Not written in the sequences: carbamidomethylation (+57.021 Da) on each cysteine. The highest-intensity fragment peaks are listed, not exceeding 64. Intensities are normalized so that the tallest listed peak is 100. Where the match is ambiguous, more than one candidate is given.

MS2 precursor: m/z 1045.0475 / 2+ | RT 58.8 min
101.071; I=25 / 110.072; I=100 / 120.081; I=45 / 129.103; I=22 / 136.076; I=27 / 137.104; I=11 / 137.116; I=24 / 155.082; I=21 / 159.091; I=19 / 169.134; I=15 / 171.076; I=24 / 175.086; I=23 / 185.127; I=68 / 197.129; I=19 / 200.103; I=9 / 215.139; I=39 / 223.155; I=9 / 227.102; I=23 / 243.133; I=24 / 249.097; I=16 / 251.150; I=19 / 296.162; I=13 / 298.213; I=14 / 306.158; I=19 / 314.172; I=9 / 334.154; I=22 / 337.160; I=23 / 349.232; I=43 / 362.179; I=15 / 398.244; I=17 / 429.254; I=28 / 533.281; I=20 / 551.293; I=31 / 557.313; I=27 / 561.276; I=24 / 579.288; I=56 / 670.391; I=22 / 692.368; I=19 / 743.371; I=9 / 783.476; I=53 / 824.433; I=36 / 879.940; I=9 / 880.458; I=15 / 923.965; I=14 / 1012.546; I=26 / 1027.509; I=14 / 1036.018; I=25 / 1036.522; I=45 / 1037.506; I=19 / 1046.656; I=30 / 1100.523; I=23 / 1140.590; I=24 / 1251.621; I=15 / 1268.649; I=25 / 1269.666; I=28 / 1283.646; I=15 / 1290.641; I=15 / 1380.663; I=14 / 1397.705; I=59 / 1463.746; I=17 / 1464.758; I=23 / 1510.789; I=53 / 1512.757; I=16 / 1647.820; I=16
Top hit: EIAQHLEQQNDLLQMIR(+10.01)
Conf.: highly likely, 90%
Modified residues: a heavy SILAC label on R17
Molecular formula: C82[13C]6H147N23[15N]4O29S
Calculated mass: 2088.0661 Da
Precursor mass error: +6.8 ppm
Species: Homo sapiens
Matched peaks: {"101.071": "immonium Q", "110.072": "immonium H", "185.127": "y1", "200.103": "internal AQ", "215.139": "a2", "223.155": "internal HL-CO", "243.133": "b2", "251.150": "internal HL", "296.162": "b3-H2O", "298.213": "y2", "314.172": "b3", "337.160": "internal AQH", "429.254": "y3", "551.293": "a5", "557.313": "y4", "561.276": "b5-H2O", "579.288": "b5", "670.391": "y5", "692.368": "b6", "783.476": "y6", "824.433": "y13++", "879.940": "y14-NH3++", "923.965": "y15++", "1012.546": "y8", "1036.018": "prec-H2O++", "1036.522": "prec-NH3++", "1140.590": "y9", "1251.621": "y10-NH3", "1268.649": "y10", "1380.663": "y11-NH3", "1397.705": "y11", "1510.789": "y12", "1647.820": "y13"}

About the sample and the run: The specimen is from Homo sapiens. Sample conditions: strain: HEK293T; material: nuclear extract pull-down; extract: mononucleosome pull-down, in-gel digest; bait: H2AK119ub1 mononucleosome and unmodified H2A mononucleosome mixed. Protease: trypsin. The measurements used Q Exactive as the mass spectrometer and HCD for fragmentation.